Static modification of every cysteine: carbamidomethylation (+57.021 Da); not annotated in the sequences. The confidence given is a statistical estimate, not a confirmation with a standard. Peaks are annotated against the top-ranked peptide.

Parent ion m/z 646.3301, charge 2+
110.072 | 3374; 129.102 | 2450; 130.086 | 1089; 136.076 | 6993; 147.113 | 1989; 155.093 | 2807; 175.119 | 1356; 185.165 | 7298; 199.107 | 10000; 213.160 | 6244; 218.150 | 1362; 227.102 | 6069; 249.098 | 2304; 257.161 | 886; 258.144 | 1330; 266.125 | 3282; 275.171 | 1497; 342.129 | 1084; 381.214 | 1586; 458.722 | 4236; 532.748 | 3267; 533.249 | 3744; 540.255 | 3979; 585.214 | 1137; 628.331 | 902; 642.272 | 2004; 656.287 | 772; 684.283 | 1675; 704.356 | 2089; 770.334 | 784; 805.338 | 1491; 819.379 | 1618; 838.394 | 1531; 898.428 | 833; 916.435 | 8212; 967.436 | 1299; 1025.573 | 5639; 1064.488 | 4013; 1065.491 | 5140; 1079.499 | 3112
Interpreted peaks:
y1 +K: 147.113
y2 +Q: 275.171
y6: 704.356
y7 +D: 819.379
y8 +P: 916.435
y8^2: 458.722
y9 +Y: 1079.499
y9^2: 540.255
b2 +VI: 213.160
y1-H2O: 129.102
y1-NH3: 130.086
y2-H2O: 257.161
y2-NH3: 258.144
y8-H2O: 898.428
a2: 185.165
int PDGKED: 642.272
Y immonium: 136.076
Potential peptides:
#1 VIYPDGKEDQK: secure, 99%
PTMs: none
Error: +0.1 ppm
Cleavages seen: 6 of 10
Protein's organism: Mus musculus
Observed mass: 1290.646 Da
Specificity: one end was not made by the enzyme
Residues the ladder does not order: V1-I2, G6-D9

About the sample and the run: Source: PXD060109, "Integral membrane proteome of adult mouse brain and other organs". The sample was obtained from Mus musculus. Recorded for this sample: genotype: wild type; material: kidney; extract: integral membrane fraction (carbonate-extracted); time: adult. Enzyme used for proteolysis: trypsin.